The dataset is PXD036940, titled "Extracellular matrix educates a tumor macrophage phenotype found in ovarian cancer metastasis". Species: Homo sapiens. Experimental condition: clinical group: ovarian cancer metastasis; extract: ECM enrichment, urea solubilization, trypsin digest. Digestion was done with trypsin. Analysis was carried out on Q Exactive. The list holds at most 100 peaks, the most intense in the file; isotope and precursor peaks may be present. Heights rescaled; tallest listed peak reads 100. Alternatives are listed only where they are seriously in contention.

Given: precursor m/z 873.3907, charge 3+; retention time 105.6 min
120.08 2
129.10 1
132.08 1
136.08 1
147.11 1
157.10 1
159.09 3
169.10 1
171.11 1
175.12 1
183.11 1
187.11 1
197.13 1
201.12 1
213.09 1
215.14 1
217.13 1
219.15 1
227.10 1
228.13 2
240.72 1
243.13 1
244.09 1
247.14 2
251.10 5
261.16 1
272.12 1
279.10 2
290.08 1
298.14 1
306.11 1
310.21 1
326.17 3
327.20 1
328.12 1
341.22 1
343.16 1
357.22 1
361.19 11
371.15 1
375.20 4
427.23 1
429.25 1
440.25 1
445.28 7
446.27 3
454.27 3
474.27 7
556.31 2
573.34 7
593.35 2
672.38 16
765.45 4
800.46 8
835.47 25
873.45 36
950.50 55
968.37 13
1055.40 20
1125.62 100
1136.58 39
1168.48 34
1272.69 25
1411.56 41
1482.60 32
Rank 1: DYN(deam)SSREDSLQDAWDYVQAQVK [0.80]
Precursor neutral mass: 2617.150 Da
Assigned peaks: {"129.10": "y1-H2O", "136.08": "imm(Y)", "147.11": "y1", "159.09": "imm(W)", "183.11": "internal-SL-H2O", "201.12": "internal-SL", "228.13": "internal-VQ", "244.09": "internal-QD", "251.10": "a2", "279.10": "b2", "357.22": "y3-NH3", "427.23": "internal-VQAQ", "445.28": "y4", "556.31": "y5-NH3", "573.34": "y5", "835.47": "y7", "950.50": "y8", "968.37": "b8", "1055.40": "b9", "1136.58": "y9", "1168.48": "b10", "1411.56": "b12", "1482.60": "b13"}